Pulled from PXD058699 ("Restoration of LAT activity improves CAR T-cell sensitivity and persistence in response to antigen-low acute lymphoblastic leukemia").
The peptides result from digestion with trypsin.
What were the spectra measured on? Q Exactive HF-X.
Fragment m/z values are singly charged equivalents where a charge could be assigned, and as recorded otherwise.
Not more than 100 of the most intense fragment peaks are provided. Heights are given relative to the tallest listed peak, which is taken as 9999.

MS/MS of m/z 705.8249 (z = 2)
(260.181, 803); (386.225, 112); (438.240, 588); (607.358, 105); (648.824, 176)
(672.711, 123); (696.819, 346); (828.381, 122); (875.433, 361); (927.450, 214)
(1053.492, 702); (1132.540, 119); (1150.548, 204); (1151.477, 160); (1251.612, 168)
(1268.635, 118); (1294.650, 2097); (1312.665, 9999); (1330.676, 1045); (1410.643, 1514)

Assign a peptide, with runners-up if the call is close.
* R(+6)PGS(ph)VSSTDQER(+6), 0.98

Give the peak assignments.
mz,ion
260.181,b2
386.225,b4-H3PO4
438.240,y3
696.819,prec-H2O(2+)
828.381,y7
875.433,b9-H3PO4
927.450,y8
1053.492,y10-H3PO4
1132.540,b11-H3PO4
1150.548,y11-H3PO4
1151.477,y10
1410.643,prec

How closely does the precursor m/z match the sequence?
Error +1.0 ppm vs. calculated m/z 705.8242.

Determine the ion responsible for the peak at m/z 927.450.
m/z 927.450 is y8: the last 8 residues (VSSTDQER), charge 1+.